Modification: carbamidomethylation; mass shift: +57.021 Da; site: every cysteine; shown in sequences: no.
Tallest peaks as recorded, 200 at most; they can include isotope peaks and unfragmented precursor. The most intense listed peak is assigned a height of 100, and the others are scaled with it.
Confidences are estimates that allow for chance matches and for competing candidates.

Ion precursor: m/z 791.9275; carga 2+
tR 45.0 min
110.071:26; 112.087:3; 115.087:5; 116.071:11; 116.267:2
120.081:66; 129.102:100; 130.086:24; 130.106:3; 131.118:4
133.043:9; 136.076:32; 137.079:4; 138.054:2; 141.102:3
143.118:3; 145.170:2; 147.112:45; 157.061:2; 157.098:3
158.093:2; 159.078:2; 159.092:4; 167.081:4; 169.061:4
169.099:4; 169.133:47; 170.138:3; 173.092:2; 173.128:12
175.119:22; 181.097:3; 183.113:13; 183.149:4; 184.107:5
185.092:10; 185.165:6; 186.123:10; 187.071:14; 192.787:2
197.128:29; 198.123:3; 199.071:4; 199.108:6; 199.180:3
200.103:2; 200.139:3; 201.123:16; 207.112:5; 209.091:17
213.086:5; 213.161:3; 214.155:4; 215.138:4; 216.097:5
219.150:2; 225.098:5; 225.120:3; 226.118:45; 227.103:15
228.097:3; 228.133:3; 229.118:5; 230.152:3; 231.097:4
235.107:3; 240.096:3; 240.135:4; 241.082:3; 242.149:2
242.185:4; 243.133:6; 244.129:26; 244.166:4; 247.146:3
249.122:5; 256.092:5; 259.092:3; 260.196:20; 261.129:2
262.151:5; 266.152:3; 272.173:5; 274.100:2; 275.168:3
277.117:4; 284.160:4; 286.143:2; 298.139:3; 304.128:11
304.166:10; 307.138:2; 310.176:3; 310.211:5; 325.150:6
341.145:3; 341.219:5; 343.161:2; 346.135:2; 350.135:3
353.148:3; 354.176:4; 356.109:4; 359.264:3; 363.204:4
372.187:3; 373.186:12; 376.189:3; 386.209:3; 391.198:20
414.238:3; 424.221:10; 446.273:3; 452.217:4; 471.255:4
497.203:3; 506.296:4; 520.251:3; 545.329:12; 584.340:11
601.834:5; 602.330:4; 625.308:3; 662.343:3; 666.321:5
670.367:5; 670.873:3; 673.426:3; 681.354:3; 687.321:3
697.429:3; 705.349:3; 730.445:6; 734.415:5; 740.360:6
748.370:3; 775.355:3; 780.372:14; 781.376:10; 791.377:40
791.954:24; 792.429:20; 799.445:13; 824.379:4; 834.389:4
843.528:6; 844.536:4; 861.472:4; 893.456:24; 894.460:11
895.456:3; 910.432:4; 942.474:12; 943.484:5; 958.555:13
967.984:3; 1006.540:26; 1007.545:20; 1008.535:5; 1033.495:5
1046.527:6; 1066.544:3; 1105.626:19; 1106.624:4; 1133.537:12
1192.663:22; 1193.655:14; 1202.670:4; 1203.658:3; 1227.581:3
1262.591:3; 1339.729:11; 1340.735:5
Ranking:
  DKFSFDLGKGEVIK | 99%
Modifications: none; Elemental formula: C73H115N17O22; Precursor mass error: +0.1 ppm; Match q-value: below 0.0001; Protein's organism: Homo sapiens; Order not fixed by the main ion series: G10-E11
Fragment annotation:
imm. F 120.081
y1-H2O 129.102
y1-NH3 130.086
y1-H2O isotope 130.106
y1 147.112
b2-H2O 226.118
b2-NH3 227.103
y2-H2O 242.185
b2 244.129
y2 260.196
int. SFD 350.135
y3 359.264
a3 363.204
int. GKGE 372.187
b3-H2O 373.186
int. FDL 376.189
b3 391.198
int. DLGK 414.238
int. FSFD 497.203
y5 545.329
y12^2+ 670.367
y12^2+ isotope 670.873
y6 673.426
y7 730.445
y13^2+ 734.415
y8 843.528
y8 isotope 844.536
b8 910.432
y9 958.555
y10 1105.626
y10 isotope 1106.624
y11 1192.663
y12 1339.729
y12 isotope 1340.735
Likely interfering peptide: SSFESSCPQQWIK/2 at m/z 792.36, with y3 446.273, y6 799.445, y9 1133.537, y10 1262.591

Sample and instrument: The sample comes from Homo sapiens. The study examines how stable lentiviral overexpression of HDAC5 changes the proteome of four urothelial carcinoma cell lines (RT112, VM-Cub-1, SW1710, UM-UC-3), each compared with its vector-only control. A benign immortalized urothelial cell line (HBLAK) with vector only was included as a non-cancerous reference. The sample: strain: UM-UC-3; material: cultured cells; genotype: HDAC5 overexpression (lentiviral); health: urothelial carcinoma; medium: DMEM GlutaMAX with 10% fetal calf serum. The protein sample was treated with trypsin for digestion. The fragmentation method was HCD, and the measurements were made on Q Exactive.